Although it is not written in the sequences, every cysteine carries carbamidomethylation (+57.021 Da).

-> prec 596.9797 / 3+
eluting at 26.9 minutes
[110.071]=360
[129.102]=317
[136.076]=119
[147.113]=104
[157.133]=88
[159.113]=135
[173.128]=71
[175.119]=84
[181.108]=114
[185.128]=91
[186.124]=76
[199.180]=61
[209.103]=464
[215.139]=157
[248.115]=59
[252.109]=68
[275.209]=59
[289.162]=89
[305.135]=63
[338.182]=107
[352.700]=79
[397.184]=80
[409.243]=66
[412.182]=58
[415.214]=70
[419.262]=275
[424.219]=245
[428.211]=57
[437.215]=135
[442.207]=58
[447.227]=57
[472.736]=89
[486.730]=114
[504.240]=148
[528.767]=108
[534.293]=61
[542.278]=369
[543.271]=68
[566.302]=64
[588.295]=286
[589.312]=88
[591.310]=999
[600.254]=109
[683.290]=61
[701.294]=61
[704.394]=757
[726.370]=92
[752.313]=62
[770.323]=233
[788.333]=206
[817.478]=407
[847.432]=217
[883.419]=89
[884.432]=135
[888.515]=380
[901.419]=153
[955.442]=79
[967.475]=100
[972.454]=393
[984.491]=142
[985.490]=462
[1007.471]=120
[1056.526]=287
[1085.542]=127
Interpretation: GQHNYTSIALLGDSGKK
Confidence: very high
Not ruled out: none
Molecular formula: C77H125N23O26; Monoisotopic mass: 1787.9166 Da; Precursor error: +0.4 ppm; Precursor neutral mass: 1787.917 Da; Order taken from the database: G1-Y5, S14-G15
Peak annotations:
| m/z | ion |
|---|---|
| 591.310 | y6 |
| 704.394 | y7 |
| 817.478 | y8 |
| 972.454 | b9 |
| 888.515 | y9 |
| 110.071 | imm(H) |
| 129.102 | y1-H2O |
| 419.262 | y4 |
| 770.323 | b7-H2O |
| 788.333 | b7 |
| 901.419 | b8 |
| 1085.542 | b10 |
| 136.076 | imm(Y) |
| 486.730 | b9²⁺ |
| 600.254 | b5 |
| 147.113 | y1 |
| 185.128 | int. IA |
| 157.133 | int. IA-CO |
| 352.700 | y7²⁺ |
| 186.124 | int. GK |
| 252.109 | int. HN |
| 543.271 | b10²⁺ |
| 409.243 | y8²⁺ |
| 305.135 | b3-H2O |
| 701.294 | b6 |
| 534.293 | y5 |
| 683.290 | b6-H2O |
| 275.209 | y2 |
| 442.207 | b8-H2O²⁺ |

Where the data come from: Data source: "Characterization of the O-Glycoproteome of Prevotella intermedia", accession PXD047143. The sample analysed here came from Prevotella intermedia ATCC 25611 = DSM 20706. Sample conditions: strain: ATCC 25611. Cleaved with trypsin. The mass spectrometer used for acquisition was Orbitrap Fusion Lumos.